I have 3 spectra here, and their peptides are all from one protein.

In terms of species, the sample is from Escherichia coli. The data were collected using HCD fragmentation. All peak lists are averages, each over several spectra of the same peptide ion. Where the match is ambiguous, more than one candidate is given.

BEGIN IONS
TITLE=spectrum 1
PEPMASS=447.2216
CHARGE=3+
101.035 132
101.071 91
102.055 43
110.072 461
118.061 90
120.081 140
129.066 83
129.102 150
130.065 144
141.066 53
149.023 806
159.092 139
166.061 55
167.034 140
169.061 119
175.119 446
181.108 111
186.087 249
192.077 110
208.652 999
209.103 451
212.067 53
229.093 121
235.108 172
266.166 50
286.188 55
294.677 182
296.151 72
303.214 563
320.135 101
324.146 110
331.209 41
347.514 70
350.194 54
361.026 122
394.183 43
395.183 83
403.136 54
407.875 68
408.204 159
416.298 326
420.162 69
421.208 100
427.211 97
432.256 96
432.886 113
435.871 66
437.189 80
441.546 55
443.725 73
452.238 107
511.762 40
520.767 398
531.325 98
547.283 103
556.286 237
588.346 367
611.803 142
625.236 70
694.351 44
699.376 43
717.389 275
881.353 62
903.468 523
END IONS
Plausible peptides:
1) [Carbamyl]-GQAHWEGDIKR (almost certain, 99%)
Ions assigned:
ion	m/z
y_1	175.119
y_2	303.214
y_3	416.298
y_3^2	208.652
y_4	531.325
y_4^2	266.166
y_5	588.346
y_5^2	294.677
y_6	717.389
y_7	903.468
y_7^2	452.238
y_8^2	520.767
y_8^3	347.514
y_9^2	556.286
b_1	101.035
b_2	229.093
b_4	437.189
y_2-NH3	286.188
y_6-H2O	699.376
y_6-H2O^2	350.194
y_7-NH3^2	443.725
y_8-H2O^2	511.762
y_9-H2O^2	547.283
y_10-NH3^2	611.803
b_2-NH3	212.067
b_4-NH3	420.162
parent-NH3^3	441.546
internal-AH-CO	181.108
internal-AH	209.103
internal-HW-CO	296.151
internal-HW	324.146
internal-AHW	395.183
immonium Q	101.071
immonium E	102.055
immonium H	110.072
immonium W	159.092

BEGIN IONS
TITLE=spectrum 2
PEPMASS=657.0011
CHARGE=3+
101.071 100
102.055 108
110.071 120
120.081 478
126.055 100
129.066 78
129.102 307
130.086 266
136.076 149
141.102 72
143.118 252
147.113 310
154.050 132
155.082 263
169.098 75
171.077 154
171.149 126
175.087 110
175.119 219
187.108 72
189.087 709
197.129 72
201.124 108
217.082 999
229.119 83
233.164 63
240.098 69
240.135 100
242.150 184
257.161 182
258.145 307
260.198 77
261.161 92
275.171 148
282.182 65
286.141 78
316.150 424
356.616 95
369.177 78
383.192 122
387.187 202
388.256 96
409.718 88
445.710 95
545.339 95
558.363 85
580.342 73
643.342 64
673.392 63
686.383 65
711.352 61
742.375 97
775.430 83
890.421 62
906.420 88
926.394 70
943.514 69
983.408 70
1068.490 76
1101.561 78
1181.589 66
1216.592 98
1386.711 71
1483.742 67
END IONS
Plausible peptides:
1) SEVAVPGIDASTFDGIIQK, carrying a sodium ion in place of a proton (+21.982 Da) at an undetermined site (almost certain, 99%)
Ions assigned:
ion	m/z
y_1	147.113
y_2	275.171
y_3	388.256
y_5	558.363
y_6	673.392
y_11	1216.592
y_14	1483.742
y_14^2	742.375
b_2	217.082
b_3	316.150
b_4	387.187
b_9	890.421
y_1-H2O	129.102
y_1-NH3	130.086
y_2-H2O	257.161
y_2-NH3	258.145
b_4-H2O	369.177
a_2	189.087
internal-PG	155.082
internal-VP	197.129
internal-EV-CO	201.124
internal-EV	229.119
internal-IQ	242.150
internal-DGI	286.141
immonium Q	101.071
immonium E	102.055
immonium F	120.081

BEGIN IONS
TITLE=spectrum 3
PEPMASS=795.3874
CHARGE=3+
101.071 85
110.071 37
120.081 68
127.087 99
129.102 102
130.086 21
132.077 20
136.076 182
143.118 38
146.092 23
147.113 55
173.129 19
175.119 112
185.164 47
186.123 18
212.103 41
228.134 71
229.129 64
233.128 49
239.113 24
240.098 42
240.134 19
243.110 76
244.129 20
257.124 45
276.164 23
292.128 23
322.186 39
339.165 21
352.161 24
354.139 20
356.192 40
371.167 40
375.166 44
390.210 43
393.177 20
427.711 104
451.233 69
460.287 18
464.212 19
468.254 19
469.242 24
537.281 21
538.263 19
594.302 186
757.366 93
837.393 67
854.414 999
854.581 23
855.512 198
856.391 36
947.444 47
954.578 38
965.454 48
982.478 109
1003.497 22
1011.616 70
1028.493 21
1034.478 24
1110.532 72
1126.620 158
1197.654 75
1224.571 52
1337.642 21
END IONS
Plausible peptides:
1) GK[Carboxy]GTVSTESGVLNQQPYGFNTR (almost certain, 99%)
Ions assigned:
ion	m/z
y_1	175.119
y_2	276.164
y_3	390.210
y_4	537.281
y_5	594.302
y_6	757.366
y_7	854.414
y_7^2	427.711
y_8	982.478
y_9	1110.532
y_10	1224.571
y_11	1337.642
b_5^2	244.129
y_7-NH3	837.393
y_8-NH3	965.454
b_2-H2O	212.103
b_5-H2O	469.242
internal-LN	228.134
internal-QQ-CO	229.129
internal-NQ	243.110
internal-QQ	257.124
internal-LNQ	356.192
internal-NQQ	371.167
immonium Q	101.071
immonium F	120.081
immonium Y	136.076

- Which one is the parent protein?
  Peroxiredoxin OsmC (osmC, P0C0L2).

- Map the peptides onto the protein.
  GQAHWEGDIKR (7-17), GKGTVSTESGVLNQQPYGFNTR (18-39), SEVAVPGIDASTFDGIIQK (102-120).

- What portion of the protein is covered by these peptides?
  They cover 36% of the protein, 52 of its 143 residues.